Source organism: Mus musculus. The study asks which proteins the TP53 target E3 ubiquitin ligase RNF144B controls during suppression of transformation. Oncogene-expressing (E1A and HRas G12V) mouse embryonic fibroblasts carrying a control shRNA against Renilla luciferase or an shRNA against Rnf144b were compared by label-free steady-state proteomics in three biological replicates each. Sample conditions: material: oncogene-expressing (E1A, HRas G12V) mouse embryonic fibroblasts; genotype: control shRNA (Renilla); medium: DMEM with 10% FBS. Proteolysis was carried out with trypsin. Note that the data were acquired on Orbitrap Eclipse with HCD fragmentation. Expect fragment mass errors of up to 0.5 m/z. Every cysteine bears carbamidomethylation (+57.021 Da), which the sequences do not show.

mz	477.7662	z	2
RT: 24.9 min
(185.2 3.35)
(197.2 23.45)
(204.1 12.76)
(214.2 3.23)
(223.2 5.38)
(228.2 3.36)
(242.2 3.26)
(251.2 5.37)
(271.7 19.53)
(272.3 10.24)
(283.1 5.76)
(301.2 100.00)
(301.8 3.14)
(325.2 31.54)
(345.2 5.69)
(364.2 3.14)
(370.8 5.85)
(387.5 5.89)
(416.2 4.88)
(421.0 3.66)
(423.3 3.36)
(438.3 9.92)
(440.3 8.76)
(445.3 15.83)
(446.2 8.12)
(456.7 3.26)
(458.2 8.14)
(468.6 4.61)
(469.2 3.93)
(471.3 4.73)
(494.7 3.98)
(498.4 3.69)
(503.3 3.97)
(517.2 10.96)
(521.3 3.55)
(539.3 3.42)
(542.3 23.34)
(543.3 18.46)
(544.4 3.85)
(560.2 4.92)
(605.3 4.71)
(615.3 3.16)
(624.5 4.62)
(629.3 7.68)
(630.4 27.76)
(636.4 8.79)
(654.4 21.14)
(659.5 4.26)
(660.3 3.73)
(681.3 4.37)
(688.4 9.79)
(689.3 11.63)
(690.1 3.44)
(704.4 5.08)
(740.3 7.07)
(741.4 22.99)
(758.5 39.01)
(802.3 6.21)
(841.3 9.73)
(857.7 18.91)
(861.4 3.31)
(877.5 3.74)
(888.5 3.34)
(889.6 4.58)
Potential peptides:
#1 PVQLTDPGK [99%]
Formula: C42H71N11O14
Theoretical neutral mass: 953.5182 Da
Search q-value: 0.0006
Neutral mass: 953.518 Da
Assignments: 204.1 [y2]; 301.2 [y3]; 416.2 [y4]; 517.2 [y5]; 630.4 [y6]; 758.5 [y7]; 857.7 [y8]; 197.2 [b2]; 325.2 [b3]; 438.3 [b4]; 539.3 [b5]; 654.4 [b6]; 741.4 [y7-NH3]; 521.3 [b5-H2O]; 636.4 [b6-H2O]